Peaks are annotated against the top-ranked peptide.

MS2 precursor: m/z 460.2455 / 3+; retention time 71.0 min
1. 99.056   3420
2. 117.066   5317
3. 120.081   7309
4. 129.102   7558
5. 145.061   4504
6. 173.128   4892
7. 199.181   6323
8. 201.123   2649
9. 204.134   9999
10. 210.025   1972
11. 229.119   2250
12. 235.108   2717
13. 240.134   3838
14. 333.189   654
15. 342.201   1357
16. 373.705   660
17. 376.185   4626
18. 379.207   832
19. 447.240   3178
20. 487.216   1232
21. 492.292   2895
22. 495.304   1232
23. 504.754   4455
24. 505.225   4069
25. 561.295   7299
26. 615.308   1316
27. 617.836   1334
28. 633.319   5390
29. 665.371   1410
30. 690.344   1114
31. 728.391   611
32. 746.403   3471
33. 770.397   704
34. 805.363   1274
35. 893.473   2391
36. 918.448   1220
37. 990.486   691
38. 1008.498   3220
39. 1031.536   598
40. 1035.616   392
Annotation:
117.066,a2
120.081,imm(F)
129.102,y1-H2O
145.061,b2
173.128,internal SL-CO
201.123,internal SL
204.134,y2
229.119,internal LD
240.134,b3-H2O
342.201,internal LLD
373.705,y7 2+
376.185,y4
447.240,y8 2+
487.216,y5-H2O
504.754,y9 2+
505.225,y5
561.295,y10 2+
615.308,b6-H2O
617.836,y11 2+
633.319,b6
728.391,b7-H2O
746.403,b7
893.473,y8
990.486,y9-H2O
1008.498,y9
Putative peptide: GSLLDFLKEGDGK
How sure: 0.99
Modified residues: none; Calculated mass: 1377.7140 Da; Precursor error: +0.5 ppm; Intensity explained: 78%; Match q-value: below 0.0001; Source protein: Tyrosine-protein kinase Yes (Yes1, Q04736); Residues: 352-364; Protein's organism: Mus musculus; Stretches of unproven order: G1-S2, G10-D11, G12-K13

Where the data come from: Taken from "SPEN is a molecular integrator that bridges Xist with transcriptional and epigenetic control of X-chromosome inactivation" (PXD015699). organism=Mus musculus. Conditions of this sample: material: nuclear extract; extract: GFP-trap immunoprecipitate. The proteins underwent trypsin digestion. Fragment spectra were generated by HCD and measured on Q Exactive HF-X.